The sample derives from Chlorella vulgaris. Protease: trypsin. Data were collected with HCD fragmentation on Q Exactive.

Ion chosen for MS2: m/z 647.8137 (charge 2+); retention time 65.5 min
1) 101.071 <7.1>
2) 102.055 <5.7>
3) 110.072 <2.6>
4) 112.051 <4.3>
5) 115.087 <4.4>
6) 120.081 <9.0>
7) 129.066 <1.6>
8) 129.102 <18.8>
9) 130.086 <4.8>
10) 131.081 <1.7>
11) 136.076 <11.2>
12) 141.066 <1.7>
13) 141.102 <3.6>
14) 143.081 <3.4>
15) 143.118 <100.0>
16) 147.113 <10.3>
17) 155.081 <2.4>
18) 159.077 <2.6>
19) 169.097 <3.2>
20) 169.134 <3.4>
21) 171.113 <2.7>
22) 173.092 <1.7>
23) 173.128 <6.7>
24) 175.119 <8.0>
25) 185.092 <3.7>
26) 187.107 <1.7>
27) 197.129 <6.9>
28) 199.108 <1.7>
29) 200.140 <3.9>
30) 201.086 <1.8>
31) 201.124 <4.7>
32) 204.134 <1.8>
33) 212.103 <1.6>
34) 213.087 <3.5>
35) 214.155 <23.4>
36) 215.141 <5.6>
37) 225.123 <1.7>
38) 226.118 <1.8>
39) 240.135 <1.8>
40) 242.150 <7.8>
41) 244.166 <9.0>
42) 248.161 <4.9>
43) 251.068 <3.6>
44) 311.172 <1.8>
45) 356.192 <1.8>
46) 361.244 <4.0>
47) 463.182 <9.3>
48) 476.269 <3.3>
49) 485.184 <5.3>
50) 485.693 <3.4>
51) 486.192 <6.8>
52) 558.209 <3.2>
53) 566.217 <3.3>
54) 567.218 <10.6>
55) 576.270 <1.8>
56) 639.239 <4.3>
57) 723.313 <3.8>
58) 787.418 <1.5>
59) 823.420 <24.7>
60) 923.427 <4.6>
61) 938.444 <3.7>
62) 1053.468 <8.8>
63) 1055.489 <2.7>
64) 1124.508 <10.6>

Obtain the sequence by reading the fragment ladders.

The neutral mass of the precursor (m/z 647.8137, 2+) is 1293.613 Da.

The y-ion series, read from the C-terminus, with a start of 19.018 (water plus a proton):
y1 147.113: +128.095 = K
y2 248.161: +101.048 = T
y3 361.244: +113.083 = L/I
y4 476.269: +115.025 = D
y? 823.420: +347.151 = a gap, left open
y? 938.444: +115.024 = D
y? 1053.468: +115.024 = D
y? 1124.508: +71.040 = A
Remaining mass between the last y ion and MH+: 170.11 = L/I with the terminal +57.02

The b series is read from the N-terminus and starts from a proton (1.007):
b1 171.113: +170.106 = L/I with the terminal +57.02
b2 242.150: +71.037 = A

These singly charged ions give only part of the sequence: [Carbamidomethyl]-LADD[gap 347.151]DLTK. L = Leu or Ile.

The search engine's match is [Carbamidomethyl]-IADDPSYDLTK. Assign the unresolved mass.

Gap 347.151 -> PSY (347.148)
Peptide mass: 1293.609 Da (calculated).

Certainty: probable, 85%
Labelled peaks: 147.113 [y1], 248.161 [y2], 361.244 [y3], 476.269 [y4], 823.420 [y7], 938.444 [y8], 1053.468 [y9], 1124.508 [y10], 171.113 [b1], 242.150 [b2], 129.102 [y1-H2O], 130.086 [y1-NH3], 143.118 [a1], 214.155 [a2], 185.092 [PS internal], 197.129 [LT-H2O internal], 213.087 [DP internal], 215.141 [LT internal], 463.182 [DPSY internal], 576.270 [PSYDL internal], 136.076 [imm Y]